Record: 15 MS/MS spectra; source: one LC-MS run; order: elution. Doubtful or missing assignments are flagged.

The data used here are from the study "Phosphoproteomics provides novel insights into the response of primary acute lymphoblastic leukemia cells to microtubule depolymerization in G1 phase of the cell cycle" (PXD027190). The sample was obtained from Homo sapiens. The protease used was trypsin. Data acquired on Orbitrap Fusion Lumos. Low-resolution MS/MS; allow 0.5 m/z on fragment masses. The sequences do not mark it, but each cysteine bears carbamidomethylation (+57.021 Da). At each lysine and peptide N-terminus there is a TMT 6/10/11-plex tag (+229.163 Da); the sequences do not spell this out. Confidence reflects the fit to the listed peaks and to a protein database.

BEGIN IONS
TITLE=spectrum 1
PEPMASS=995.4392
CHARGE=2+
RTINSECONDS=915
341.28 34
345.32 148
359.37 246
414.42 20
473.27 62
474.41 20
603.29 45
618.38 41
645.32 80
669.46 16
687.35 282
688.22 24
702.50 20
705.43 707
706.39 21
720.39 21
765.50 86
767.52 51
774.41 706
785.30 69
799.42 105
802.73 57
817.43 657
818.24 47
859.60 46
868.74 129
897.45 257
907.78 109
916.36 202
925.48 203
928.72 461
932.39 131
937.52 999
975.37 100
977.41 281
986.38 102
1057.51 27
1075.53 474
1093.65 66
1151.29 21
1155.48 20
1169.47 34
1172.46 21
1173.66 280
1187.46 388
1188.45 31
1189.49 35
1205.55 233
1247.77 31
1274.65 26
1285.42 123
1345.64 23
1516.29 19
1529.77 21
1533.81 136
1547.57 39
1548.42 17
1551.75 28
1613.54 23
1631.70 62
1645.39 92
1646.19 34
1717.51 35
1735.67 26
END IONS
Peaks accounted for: 359.37 y(3) | 618.38 y(6) | 785.30 y(7) | 1173.66 y(11) | 1345.64 y(13) | 345.32 b(1) | 645.32 b(4) | 817.43 b(6) | 1205.55 b(10) | 1631.70 b(14) | 341.28 y(3)-H2O | 687.35 y(7)-H3PO4 | 1075.53 y(11)-H3PO4 | 1155.48 y(11)-H2O | 1247.77 y(13)-H3PO4 | 774.41 y(16)-H3PO4++ | 414.42 b(2)-H2O | 799.42 b(6)-H2O | 1187.46 b(10)-H2O | 1274.65 b(11)-H3PO4 | 1533.81 b(14)-H3PO4 | 1613.54 b(14)-H2O | 859.60 b(16)-H3PO4++ | 688.22 y(7)-H3PO4 13C | 818.24 b(6) 13C
Plausible peptides: {"DSGRGDSVSDS(ph)GSDALR": "low", "DSGRGDSVS(ph)DSGSDALR": "very low", "DSGRGDS(ph)VSDSGSDALR": "very low", "DSGRGDSVSDSGS(ph)DALR": "very low"}

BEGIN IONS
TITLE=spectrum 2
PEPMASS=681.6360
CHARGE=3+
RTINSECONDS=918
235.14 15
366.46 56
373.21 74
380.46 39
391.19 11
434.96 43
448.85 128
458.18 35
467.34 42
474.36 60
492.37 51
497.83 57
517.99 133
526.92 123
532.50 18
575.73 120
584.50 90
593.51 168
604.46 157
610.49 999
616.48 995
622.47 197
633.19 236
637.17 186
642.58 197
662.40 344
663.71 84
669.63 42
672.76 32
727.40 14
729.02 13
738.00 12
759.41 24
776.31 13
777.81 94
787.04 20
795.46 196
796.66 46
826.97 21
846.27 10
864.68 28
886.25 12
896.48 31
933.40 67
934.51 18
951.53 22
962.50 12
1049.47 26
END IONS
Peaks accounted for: 373.21 y(3) | 474.36 y(4) | 795.46 y(7) | 962.50 y(8) | 1049.47 y(9) | 642.58 y(11)++ | 497.83 b(6)++ | 951.53 y(9)-H3PO4 | 662.40 b(4)-H3PO4 | 759.41 b(5)-H3PO4 | 896.48 b(6)-H3PO4 | 448.85 b(6)-H3PO4++ | 492.37 b(7)-H3PO4++ | 575.73 b(8)-H3PO4++ | 826.97 b(12)-H2O++ | 593.51 b(3) or y(11)-H3PO4++ | 796.66 y(7) 13C
Plausible peptides: {"SYIS(ph)PHSS(ph)PSHTPTR": "fairly high"}
Mods: phosphorylation on S4 and phosphorylation on S8
Calculated mass: 2041.8863 Da

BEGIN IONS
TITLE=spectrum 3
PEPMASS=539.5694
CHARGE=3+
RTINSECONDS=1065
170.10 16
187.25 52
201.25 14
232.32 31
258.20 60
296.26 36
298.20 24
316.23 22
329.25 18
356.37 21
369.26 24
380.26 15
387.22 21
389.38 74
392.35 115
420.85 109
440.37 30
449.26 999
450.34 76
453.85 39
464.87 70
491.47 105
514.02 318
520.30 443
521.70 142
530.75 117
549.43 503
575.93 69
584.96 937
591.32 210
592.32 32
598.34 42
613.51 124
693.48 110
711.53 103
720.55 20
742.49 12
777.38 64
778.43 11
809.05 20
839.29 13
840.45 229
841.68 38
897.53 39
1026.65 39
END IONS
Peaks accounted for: 232.32 y(2) | 392.35 y(3) | 449.26 y(4) | 520.30 y(5) | 591.32 y(6) | 296.26 y(6)++ | 777.38 y(8) | 389.38 y(8)++ | 453.85 y(9)++ | 598.34 b(4) | 711.53 b(5) | 840.45 b(6) | 420.85 b(6)++ | 897.53 b(7) | 514.02 b(8)++ | 549.43 b(9)++ | 584.96 b(10)++ | 742.49 b(6)-H3PO4 | 440.37 b(7)-H2O++ | 464.87 b(8)-H3PO4++ | 575.93 b(10)-H2O++ | 693.48 b(12)++ or b(5)-H2O | 450.34 y(4) 13C | 592.32 y(6) 13C | 778.43 y(8) 13C
Plausible peptides: {"GSGS(ph)LEGEAAGCGR": "low", "GS(ph)GSLEGEAAGCGR": "low"}

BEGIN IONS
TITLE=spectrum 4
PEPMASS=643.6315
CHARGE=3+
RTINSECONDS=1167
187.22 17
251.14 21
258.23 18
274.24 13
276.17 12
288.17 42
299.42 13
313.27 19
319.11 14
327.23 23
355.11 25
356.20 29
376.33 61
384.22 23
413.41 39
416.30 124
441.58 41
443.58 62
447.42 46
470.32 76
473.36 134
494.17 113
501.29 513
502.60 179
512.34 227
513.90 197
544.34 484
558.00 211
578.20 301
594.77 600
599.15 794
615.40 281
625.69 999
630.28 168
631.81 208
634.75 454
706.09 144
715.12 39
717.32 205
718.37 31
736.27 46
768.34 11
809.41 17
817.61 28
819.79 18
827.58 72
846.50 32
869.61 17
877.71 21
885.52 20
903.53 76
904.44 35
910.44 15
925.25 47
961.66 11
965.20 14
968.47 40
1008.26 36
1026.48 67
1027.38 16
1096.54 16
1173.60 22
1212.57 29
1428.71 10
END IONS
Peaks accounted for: 276.17 y(2) | 501.29 y(4) | 251.14 y(4)++ | 630.28 y(5) | 717.32 y(6) | 846.50 y(7) | 903.53 y(8) | 502.60 y(9)++ | 1026.48 b(7) | 513.90 b(7)++ | 1212.57 b(9) | 558.00 b(9)-H3PO4++ | 706.09 b(11)-H2O++ | 416.30 a(2) | 494.17 y(9)-NH3++ or y(9)-H2O++ | 718.37 y(6) 13C | 904.44 y(8) 13C | 1027.38 b(7) 13C
Plausible peptides: {"VDNSS(ph)LTGESEPQTR": "low", "VDNS(ph)SLTGESEPQTR": "low"}

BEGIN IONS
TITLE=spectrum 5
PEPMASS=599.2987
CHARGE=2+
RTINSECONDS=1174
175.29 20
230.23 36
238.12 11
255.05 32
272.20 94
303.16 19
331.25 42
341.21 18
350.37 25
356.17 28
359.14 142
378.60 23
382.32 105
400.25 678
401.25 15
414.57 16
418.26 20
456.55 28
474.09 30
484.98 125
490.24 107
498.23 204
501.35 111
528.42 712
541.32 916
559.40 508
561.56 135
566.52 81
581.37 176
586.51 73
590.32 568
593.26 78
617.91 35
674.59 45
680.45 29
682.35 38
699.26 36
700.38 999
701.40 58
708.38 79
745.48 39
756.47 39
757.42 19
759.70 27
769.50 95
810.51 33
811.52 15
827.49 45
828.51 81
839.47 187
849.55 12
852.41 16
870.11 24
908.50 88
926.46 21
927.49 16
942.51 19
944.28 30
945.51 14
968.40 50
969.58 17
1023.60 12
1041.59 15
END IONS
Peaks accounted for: 272.20 y(2) | 359.14 y(3) | 490.24 y(4) | 700.38 y(6) | 331.25 b(1) | 498.23 b(2) | 708.38 b(4) | 839.47 b(5) | 926.46 b(6) | 682.35 y(6)-H2O | 769.50 y(7)-H3PO4 | 400.25 b(2)-H3PO4 | 828.51 b(6)-H3PO4 | 908.50 b(6)-H2O | 680.45 a(4) | 590.32 precursor-H2O++ | 401.25 b(2)-H3PO4 13C | 701.40 y(6) 13C
Plausible peptides: {"TS(ph)PIMSPR": "high"}
Mods: phosphorylation on S2
Calculated mass: 1196.5828 Da

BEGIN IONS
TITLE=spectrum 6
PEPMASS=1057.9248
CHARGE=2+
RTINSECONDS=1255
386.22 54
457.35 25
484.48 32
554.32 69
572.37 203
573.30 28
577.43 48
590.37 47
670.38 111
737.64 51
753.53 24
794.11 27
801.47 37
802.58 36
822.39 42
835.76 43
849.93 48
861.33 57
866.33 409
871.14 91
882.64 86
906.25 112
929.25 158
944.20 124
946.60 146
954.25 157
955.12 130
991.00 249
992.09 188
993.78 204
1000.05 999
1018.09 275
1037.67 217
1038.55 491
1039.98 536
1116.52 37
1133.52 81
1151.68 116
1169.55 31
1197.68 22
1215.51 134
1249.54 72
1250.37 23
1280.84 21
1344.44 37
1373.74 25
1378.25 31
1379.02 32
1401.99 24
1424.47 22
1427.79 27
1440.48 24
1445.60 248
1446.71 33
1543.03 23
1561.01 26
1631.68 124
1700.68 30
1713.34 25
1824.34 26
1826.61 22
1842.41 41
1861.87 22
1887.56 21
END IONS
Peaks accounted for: 577.43 y(5) | 866.33 y(7) | 1215.51 y(10) | 1344.44 y(11) | 1445.60 y(12) | 1631.68 y(14) | 670.38 b(4) | 1249.54 b(9) | 1700.68 y(15)-H3PO4 | 386.22 b(2)-H3PO4 | 457.35 b(3)-H3PO4 | 572.37 b(4)-H3PO4 | 1116.52 b(8)-H2O | 1440.48 b(11)-H3PO4 | 573.30 b(4)-H3PO4 13C | 1250.37 b(9) 13C | 1446.71 y(12) 13C
Plausible peptides: {"SS(ph)ADTEFSDECTTAER": "medium", "S(ph)SADTEFSDECTTAER": "very low"}

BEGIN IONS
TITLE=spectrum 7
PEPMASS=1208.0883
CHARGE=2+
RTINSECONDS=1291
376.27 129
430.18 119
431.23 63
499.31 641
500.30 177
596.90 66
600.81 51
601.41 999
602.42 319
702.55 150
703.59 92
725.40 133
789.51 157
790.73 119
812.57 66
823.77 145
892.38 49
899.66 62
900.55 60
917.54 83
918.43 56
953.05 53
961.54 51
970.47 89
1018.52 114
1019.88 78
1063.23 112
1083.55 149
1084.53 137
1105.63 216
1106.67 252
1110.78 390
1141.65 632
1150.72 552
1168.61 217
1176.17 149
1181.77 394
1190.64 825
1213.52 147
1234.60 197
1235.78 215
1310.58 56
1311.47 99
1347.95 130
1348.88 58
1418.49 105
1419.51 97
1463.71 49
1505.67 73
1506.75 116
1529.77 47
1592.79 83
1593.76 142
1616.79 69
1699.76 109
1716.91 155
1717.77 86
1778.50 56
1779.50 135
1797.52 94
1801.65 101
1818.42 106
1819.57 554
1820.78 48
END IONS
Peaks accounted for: 376.27 y(1) | 601.41 y(3) | 702.55 y(4) | 789.51 y(5) | 917.54 y(6) | 1018.52 y(7) | 1105.63 y(8) | 1234.60 y(9) | 1347.95 y(10) | 1505.67 y(12) | 1592.79 y(13) | 430.18 b(2) | 1181.77 b(9) | 1310.58 b(10) | 499.31 b(3)-H3PO4 | 725.40 b(5)-H3PO4 | 812.57 b(6)-H3PO4 | 892.38 b(6)-H2O | 970.47 b(8)-H3PO4 | 1083.55 b(9)-H3PO4 | 1716.91 b(15)-H3PO4 | 500.30 b(3)-H3PO4 13C | 602.42 y(3) 13C | 918.43 y(6) 13C | 1348.88 y(10) 13C | 1717.77 b(15)-H3PO4 13C
Plausible peptides: {"AES(ph)PESSAIESTQSTPQK": "high"}
Mods: phosphorylation on S3
Calculated mass: 2414.1620 Da

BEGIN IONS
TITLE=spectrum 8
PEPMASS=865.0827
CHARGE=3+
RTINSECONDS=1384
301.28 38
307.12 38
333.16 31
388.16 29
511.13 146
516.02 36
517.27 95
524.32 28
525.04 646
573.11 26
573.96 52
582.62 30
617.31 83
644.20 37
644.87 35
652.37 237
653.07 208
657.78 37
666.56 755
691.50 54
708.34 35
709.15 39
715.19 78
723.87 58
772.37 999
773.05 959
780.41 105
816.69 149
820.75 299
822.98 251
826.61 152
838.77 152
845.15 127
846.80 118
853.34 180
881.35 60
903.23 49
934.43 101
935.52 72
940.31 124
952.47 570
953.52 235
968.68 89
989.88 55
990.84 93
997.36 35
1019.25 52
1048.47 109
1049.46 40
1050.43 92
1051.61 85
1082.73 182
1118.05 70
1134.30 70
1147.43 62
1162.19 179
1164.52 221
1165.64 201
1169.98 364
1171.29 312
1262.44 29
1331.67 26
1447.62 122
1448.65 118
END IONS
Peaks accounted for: 333.16 y(3) | 1050.43 y(10) | 1262.44 y(12) | 301.28 b(1) | 388.16 b(2) | 517.27 b(3) | 691.50 b(5) | 1048.47 b(6) | 525.04 b(6)++ | 1331.67 b(8) | 666.56 b(8)++ | 772.37 b(10)++ | 940.31 b(13)++ | 968.68 b(14)++ | 1019.25 b(15)++ | 617.31 y(7)-H3PO4 | 780.41 y(8)-H3PO4 | 881.35 y(9)-H3PO4 | 1164.52 y(12)-H3PO4 | 1447.62 y(14)-H3PO4 | 903.23 y(15)-H3PO4++ | 989.88 y(17)-H3PO4++ | 1118.05 b(18)-H3PO4++ | 1049.46 b(6) 13C | 1165.64 y(12)-H3PO4 13C
Plausible peptides: {"ASESSKPWPDATYGTGS(ph)ASR": "medium", "ASESSKPWPDATYGTGSAS(ph)R": "very low", "ASESSKPWPDATYGT(ph)GSASR": "very low"}

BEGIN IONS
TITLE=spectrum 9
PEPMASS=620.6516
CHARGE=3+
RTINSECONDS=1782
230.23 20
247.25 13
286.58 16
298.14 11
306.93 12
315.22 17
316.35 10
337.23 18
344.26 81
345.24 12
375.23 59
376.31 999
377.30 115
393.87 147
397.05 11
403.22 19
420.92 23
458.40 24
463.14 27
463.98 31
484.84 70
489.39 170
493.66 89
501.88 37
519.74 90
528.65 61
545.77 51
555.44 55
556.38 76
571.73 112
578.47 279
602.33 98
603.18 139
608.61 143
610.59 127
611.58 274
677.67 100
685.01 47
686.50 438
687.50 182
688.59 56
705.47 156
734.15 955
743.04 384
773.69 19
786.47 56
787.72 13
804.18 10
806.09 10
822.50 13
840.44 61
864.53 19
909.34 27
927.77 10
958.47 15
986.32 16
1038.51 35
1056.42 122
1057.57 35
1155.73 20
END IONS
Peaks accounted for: 376.31 y(1) | 489.39 y(2) | 705.47 y(4) | 840.44 b(5) | 1056.42 b(7) | 1155.73 b(8) | 578.47 b(8)++ | 686.50 b(10)++ | 743.04 b(11)++ | 786.47 y(5)-H2O | 458.40 y(6)-H2O++ | 501.88 y(7)-H2O++ | 909.34 b(6)-H2O | 958.47 b(7)-H3PO4 | 1038.51 b(7)-H2O | 519.74 b(7)-H2O++ | 734.15 b(11)-H2O++ | 602.33 y(9)-NH3++ or y(9)-H2O++ | 377.30 y(1) 13C
Plausible peptides: {"QDS(ph)LSSEVDTLK": "medium", "QDSLS(ph)SEVDTLK": "very low"}

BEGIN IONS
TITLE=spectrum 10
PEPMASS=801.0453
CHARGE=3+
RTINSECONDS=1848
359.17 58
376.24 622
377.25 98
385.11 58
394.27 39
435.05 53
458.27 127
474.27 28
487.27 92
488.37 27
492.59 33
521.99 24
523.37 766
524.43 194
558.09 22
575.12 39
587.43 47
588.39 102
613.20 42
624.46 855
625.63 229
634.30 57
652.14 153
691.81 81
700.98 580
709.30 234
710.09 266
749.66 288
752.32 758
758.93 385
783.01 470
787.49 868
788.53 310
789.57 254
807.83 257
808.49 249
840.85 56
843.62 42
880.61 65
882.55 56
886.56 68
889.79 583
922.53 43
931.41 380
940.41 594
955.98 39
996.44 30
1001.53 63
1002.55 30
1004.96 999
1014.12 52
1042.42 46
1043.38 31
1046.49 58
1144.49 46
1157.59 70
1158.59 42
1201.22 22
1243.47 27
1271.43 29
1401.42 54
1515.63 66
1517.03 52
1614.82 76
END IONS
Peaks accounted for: 376.24 y(1) | 523.37 y(2) | 624.46 y(3) | 787.49 y(4) | 394.27 y(4)++ | 886.56 y(5) | 1001.53 y(6) | 487.27 b(3) | 588.39 b(4) | 1042.42 b(8) | 521.99 b(8)++ | 1157.59 b(9) | 1271.43 b(10) | 700.98 b(11)++ | 1515.63 b(12) | 1614.82 b(13) | 807.83 b(13)++ | 889.79 b(14)++ | 587.43 b(10)-H3PO4++ | 652.14 b(11)-H3PO4++ | 691.81 b(11)-H2O++ | 709.30 b(12)-H3PO4++ | 749.66 b(12)-H2O++ | 377.25 y(1) 13C | 488.37 b(3) 13C | 524.43 y(2) 13C | 625.63 y(3) 13C | 788.53 y(4) 13C | 1002.55 y(6) 13C | 1043.38 b(8) 13C | 1158.59 b(9) 13C
Plausible peptides: {"GSLTGS(ph)ETDNEDVYTFK": "fairly high"}
Mods: phosphorylation on S6
Calculated mass: 2400.1140 Da

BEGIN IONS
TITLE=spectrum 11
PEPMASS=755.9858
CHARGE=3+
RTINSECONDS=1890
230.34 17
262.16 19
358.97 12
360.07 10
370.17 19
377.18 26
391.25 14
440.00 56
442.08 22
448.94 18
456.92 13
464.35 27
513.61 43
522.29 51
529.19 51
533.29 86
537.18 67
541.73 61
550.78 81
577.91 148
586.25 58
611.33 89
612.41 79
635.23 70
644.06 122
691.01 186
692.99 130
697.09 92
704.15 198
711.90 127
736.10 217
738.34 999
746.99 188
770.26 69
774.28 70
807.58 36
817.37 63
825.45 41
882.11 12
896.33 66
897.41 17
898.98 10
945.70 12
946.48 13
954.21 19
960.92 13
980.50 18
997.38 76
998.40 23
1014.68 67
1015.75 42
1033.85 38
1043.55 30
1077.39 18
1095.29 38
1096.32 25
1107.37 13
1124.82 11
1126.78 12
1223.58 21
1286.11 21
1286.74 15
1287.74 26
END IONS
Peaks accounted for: 262.16 y(2) | 377.18 y(3) | 537.18 y(4) | 704.15 y(5) | 817.37 y(6) | 1095.29 y(8) | 611.33 b(3) | 825.45 b(5) | 1043.55 b(7) | 550.78 b(8)++ | 586.25 b(9)++ | 644.06 b(10)++ | 541.73 b(8)-H2O++ | 1096.32 y(8) 13C
Plausible peptides: {"MSYLTAM(ox)GADYLS(ph)CDSR": "fairly high"}
Mods: oxidation on M7 and phosphorylation on S13
Calculated mass: 2264.9356 Da

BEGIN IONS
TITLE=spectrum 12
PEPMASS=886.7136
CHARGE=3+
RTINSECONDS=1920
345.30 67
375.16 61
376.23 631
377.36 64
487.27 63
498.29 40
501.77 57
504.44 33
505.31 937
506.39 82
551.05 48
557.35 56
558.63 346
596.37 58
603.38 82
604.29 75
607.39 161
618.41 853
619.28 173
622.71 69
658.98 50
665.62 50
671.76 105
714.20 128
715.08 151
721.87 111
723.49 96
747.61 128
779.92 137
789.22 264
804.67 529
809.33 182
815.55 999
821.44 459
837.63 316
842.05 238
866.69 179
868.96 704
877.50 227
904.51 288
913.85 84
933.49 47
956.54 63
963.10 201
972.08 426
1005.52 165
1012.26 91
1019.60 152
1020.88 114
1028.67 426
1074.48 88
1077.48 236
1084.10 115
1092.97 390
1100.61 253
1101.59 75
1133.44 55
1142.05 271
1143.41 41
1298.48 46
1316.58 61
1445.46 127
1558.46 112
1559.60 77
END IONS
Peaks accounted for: 376.23 y(1) | 505.31 y(2) | 618.41 y(3) | 747.61 y(4) | 804.67 y(5) | 933.49 y(6) | 1100.61 y(7) | 551.05 y(7)++ | 607.39 y(8)++ | 671.76 y(9)++ | 345.30 b(1) | 603.38 b(4) | 789.22 b(5) | 904.51 b(6) | 1005.52 b(7) | 1316.58 b(10) | 658.98 b(10)++ | 1445.46 b(11) | 723.49 b(11)++ | 1558.46 b(12) | 779.92 b(12)++ | 956.54 b(15)++ | 1020.88 b(16)++ | 1077.48 b(17)++ | 1142.05 b(18)++ | 487.27 y(2)-H2O | 501.77 y(7)-H3PO4++ | 558.63 y(8)-H3PO4++ | 868.96 y(13)-H2O++ | 1019.60 y(15)-H2O++ | 1074.48 b(8)-H3PO4 | 1298.48 b(10)-H2O | 972.08 b(16)-H3PO4++ | 1092.97 b(18)-H3PO4++ | 1028.67 y(15)++ or b(17)-H3PO4++ | 377.36 y(1) 13C | 506.39 y(2) 13C | 619.28 y(3) 13C | 1101.59 y(7) 13C | 1559.60 b(12) 13C
Plausible peptides: {"DSGNWDTS(ph)GSELS(ph)EGELEK": "fairly high"}
Mods: phosphorylation on S8 and phosphorylation on S13
Calculated mass: 2657.1189 Da

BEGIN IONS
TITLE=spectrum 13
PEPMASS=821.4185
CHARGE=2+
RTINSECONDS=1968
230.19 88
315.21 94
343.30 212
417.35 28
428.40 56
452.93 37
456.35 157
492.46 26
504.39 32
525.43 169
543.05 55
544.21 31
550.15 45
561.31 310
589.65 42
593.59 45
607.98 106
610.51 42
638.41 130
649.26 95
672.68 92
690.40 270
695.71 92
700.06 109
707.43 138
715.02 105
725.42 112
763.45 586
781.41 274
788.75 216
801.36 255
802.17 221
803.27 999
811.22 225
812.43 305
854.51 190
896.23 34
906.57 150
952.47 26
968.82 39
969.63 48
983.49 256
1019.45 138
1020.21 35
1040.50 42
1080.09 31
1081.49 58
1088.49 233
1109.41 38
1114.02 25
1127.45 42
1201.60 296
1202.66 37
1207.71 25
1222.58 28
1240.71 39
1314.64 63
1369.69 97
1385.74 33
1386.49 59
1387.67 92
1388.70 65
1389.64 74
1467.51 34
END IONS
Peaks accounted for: 417.35 y(3) | 504.39 y(4) | 561.31 y(5) | 690.40 y(6) | 906.57 y(8) | 1019.45 y(9) | 343.30 b(1) | 456.35 b(2) | 952.47 b(6) | 1081.49 b(7) | 801.36 y(7)-H2O | 1088.49 y(10)-H3PO4 | 1201.60 y(11)-H3PO4 | 525.43 b(3)-H3PO4 | 638.41 b(4)-H3PO4 | 725.42 b(5)-H3PO4 | 854.51 b(6)-H3PO4 | 983.49 b(7)-H3PO4 | 1040.50 b(8)-H3PO4 | 1207.71 b(9)-H2O | 1240.71 b(10)-H3PO4 | 1369.69 b(11)-H3PO4 | 315.21 a(1) | 428.40 a(2) | 812.43 precursor-H2O++ | 1202.66 y(11)-H3PO4 13C
Plausible peptides: {"ILS(ph)LSEEGSLER": "fairly high"}
Mods: phosphorylation on S3
Calculated mass: 1640.8225 Da

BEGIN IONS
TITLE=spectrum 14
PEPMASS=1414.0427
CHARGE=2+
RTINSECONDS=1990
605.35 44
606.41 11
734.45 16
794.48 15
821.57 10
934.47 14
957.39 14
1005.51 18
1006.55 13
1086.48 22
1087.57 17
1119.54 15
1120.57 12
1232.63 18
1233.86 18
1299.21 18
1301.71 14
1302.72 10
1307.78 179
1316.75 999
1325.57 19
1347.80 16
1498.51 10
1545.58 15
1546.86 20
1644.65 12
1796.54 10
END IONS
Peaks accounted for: 605.35 b(3) | 934.47 b(6) | 1005.51 b(7) | 1119.54 b(8) | 1232.63 b(9) | 957.39 y(7)-H3PO4 | 1086.48 y(8)-H3PO4 | 1301.71 b(10)-H3PO4 | 606.41 b(3) 13C | 1006.55 b(7) 13C | 1087.57 y(8)-H3PO4 13C | 1302.72 b(10)-H3PO4 13C
Plausible peptides: {"EMDESLANLS(ph)EDEYYS(ph)EEER": "fairly high"}
Mods: phosphorylation on S10 and phosphorylation on S16
Calculated mass: 2826.0707 Da

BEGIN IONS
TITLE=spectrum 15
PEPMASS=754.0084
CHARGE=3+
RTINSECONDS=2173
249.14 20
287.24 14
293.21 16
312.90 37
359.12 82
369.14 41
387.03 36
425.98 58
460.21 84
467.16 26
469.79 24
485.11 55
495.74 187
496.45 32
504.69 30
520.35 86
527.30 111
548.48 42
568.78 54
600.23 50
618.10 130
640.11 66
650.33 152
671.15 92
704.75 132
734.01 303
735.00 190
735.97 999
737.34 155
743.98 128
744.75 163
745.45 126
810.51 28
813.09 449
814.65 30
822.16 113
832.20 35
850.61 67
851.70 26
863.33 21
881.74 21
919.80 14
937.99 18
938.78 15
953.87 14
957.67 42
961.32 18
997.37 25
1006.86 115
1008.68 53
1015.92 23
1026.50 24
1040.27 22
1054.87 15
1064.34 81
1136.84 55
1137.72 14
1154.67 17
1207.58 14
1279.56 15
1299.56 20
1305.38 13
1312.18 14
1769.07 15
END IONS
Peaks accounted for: 249.14 y(2) | 618.10 y(5) | 832.20 y(7) | 961.32 y(8) | 359.12 b(1) | 527.30 b(3) | 737.34 b(5) | 850.61 b(6) | 1008.68 b(8) | 1136.84 b(9) | 568.78 b(9)++ | 1299.56 b(10) | 650.33 b(10)++ | 822.16 b(13)++ | 1006.86 b(16)++ | 1064.34 b(17)++ | 520.35 y(5)-H3PO4 | 600.23 y(5)-H2O | 734.01 y(7)-H3PO4 | 863.33 y(8)-H3PO4 | 1026.50 y(9)-H3PO4 | 813.09 b(13)-H2O++ | 957.67 b(16)-H3PO4++ | 997.37 b(16)-H2O++ | 851.70 b(6) 13C | 1137.72 b(9) 13C
Plausible peptides: {"EPAPLLSAQYETLSDS(ph)DD": "low", "EPAPLLSAQYETLS(ph)DSDD": "very low"}